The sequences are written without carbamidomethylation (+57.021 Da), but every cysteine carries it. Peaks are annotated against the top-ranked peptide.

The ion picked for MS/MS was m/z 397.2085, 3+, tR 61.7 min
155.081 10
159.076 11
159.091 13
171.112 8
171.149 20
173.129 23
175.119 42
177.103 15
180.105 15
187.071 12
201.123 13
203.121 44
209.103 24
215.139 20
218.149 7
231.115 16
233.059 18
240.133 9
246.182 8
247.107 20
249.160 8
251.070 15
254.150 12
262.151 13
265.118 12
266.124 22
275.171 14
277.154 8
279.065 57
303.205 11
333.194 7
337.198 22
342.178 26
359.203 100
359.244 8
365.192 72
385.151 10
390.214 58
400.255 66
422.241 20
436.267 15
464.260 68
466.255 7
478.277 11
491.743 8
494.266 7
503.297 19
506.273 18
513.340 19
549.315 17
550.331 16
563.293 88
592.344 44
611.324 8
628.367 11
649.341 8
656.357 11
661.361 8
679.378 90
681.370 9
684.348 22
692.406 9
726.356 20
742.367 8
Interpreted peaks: {"359.203": "y3", "563.293": "y5", "365.192": "b4", "464.260": "b5", "175.119": "y1", "342.178": "y3-NH3", "209.103": "b2", "266.124": "b3", "684.348": "b7", "337.198": "a4", "726.356": "y6", "506.273": "y4", "436.267": "a5", "180.105": "y3^2+", "262.151": "y2"}
Proposed sequence: HAGVVYGFPSR (high, 99%)
Monoisotopic mass: 1188.6040 Da
Mass error: -0.3 ppm
Intensity explained: 39%
Bonds covered: 9 of 10
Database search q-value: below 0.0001
Protein match: Fructose-1,6-bisphosphatase/inositol-1-monophosphatase (suhB, O67791)
Residues: 152-162
Protein's organism: Aquifex aeolicus
Neutral mass: 1188.604 Da
Probable co-eluting peptide: LSGIFGAK [z=2] - b2 201.123, y2 218.149, y3 275.171, y4 422.241, y6 592.344, y7 679.378

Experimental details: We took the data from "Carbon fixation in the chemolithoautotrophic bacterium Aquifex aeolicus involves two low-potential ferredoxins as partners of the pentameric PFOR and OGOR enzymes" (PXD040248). Derived from Aquifex aeolicus. Sample conditions: strain: VF5; material: cells; medium: SME mineral medium with thiosulfate under H2/CO2; time: late exponential phase; extract: total protein extract (5% SDS), S-Trap digestion. Proteolytic enzyme: trypsin. How were the spectra acquired? On Q Exactive, using HCD.